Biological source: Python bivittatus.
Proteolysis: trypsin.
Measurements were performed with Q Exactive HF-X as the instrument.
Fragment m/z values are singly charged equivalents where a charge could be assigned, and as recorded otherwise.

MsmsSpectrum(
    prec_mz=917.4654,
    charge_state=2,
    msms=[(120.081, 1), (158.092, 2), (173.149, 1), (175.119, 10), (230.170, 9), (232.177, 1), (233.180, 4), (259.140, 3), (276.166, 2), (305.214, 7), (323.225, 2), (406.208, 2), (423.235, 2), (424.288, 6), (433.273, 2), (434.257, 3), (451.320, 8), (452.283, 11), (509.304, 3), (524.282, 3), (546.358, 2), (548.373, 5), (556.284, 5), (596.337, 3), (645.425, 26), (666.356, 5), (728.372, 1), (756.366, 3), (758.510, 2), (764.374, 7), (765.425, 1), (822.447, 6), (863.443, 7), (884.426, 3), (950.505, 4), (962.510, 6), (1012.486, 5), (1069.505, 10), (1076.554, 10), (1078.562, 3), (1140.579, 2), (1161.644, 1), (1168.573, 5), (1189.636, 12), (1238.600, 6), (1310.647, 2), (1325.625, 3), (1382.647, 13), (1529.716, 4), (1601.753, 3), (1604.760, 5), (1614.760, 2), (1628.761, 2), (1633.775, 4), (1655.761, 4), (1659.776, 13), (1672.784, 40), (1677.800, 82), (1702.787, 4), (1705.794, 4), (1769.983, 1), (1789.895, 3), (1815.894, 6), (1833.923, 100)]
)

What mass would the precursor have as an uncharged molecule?
1832.916 Da. Working: subtract the proton mass 1.00728 from the m/z, then multiply by 2.

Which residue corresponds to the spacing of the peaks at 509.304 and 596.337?
The gap is 87.033, which matches serine (S), residue mass 87.032.

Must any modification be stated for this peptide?
Yes, the following: a TMTpro tag on the N-terminus and carbamidomethylation on C4.

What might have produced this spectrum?
* [+304.2071]-FGSC[+57.0215]QQGVAATFTR - 99%

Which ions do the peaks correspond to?
imm F = 120.081, y1-NH3 = 158.092, y1 = 175.119, y2-NH3 = 259.140, y2 = 276.166, intact tag = 305.214, y3-NH3 = 406.208, y3 = 423.235, a1 = 424.288, b1 = 452.283, b2 = 509.304, y4 = 524.282, b3 = 596.337, y6 = 666.356, a4 = 728.372, b4 = 756.366, y7 = 765.425, y8 = 822.447, b5 = 884.426, y9 = 950.505, b6 = 1012.486, b7 = 1069.505, y10 = 1078.562, a8 = 1140.579, b8 = 1168.573, y11 = 1238.600, b10 = 1310.647, y12 = 1325.625, y13 = 1382.647, parent = 1833.923